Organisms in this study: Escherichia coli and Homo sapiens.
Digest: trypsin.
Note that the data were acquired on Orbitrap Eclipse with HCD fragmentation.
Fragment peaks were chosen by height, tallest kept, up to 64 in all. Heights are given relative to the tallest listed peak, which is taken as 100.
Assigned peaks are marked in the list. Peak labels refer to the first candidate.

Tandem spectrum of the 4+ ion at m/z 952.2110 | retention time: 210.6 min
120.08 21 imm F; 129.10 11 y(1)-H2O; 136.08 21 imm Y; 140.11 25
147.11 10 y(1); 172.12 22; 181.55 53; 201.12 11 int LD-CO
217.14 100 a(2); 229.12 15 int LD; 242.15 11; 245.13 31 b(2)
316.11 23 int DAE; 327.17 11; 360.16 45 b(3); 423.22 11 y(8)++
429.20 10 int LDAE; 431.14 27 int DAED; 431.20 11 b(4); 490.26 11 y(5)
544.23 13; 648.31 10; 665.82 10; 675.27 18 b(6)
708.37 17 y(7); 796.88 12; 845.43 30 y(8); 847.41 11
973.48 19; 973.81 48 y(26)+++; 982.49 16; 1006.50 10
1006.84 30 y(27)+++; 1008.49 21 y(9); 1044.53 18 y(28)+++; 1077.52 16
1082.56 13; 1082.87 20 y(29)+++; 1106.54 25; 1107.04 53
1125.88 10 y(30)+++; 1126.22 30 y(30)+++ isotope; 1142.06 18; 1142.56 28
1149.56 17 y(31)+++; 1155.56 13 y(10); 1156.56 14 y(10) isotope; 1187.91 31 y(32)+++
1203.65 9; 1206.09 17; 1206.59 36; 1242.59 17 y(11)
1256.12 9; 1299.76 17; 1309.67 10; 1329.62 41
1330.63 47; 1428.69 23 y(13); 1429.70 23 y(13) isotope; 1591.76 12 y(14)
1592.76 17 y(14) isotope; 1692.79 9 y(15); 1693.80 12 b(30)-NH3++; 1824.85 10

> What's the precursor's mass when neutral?
With 1.00728 as the proton mass, (m/z − 1.00728) × 4 = 3804.815 Da.

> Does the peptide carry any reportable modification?
No reportable modification.

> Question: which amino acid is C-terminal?
Lysine, i.e. K.

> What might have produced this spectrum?
MLDAEDIVNTARPDEKAIMTYVSSFYHAFSGAQK
Probability correct: 99%

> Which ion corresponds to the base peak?
The peak at m/z 217.14 is assigned to a(2), which represents the first 2 residues (ML), charge 1+, minus CO.

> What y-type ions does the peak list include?
y1, y5, y7, y8, y9, y10, y11, y13, y14, y15, y26, y27, y28, y29, y30, y31 and y32.

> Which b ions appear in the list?
b2, b3, b4 and b6.

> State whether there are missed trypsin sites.
n = 1; after K16.